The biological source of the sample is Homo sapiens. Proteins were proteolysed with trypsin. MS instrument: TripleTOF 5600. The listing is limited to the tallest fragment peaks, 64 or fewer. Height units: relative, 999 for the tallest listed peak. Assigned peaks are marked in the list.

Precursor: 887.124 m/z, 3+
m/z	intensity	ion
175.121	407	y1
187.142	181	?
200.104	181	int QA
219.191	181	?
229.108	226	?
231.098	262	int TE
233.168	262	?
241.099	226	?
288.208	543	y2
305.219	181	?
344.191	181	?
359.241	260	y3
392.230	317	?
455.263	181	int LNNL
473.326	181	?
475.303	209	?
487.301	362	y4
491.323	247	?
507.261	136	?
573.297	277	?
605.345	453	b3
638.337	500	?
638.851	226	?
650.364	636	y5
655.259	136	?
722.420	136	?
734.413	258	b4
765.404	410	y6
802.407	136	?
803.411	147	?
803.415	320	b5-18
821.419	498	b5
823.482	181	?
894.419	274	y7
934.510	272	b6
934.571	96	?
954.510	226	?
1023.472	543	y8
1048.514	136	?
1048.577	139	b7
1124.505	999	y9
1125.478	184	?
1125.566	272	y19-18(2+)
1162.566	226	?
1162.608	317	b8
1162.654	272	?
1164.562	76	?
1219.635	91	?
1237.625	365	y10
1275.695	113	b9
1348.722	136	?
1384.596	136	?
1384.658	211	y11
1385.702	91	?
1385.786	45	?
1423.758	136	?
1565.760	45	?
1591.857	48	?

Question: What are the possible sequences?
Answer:
1. [iTRAQ8plex]-SVNESLNNLFITEEDYQALR [secure]

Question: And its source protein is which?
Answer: Clathrin heavy chain 1 (CLTC, Q00610), residues 1462 to 1481.

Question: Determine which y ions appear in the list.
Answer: y1, y2, y3, y4, y5, y6, y7, y8, y9, y10 and y11.

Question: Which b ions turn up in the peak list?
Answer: b3, b4, b5, b6, b7, b8 and b9.

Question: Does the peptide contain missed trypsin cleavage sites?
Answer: Count: 0.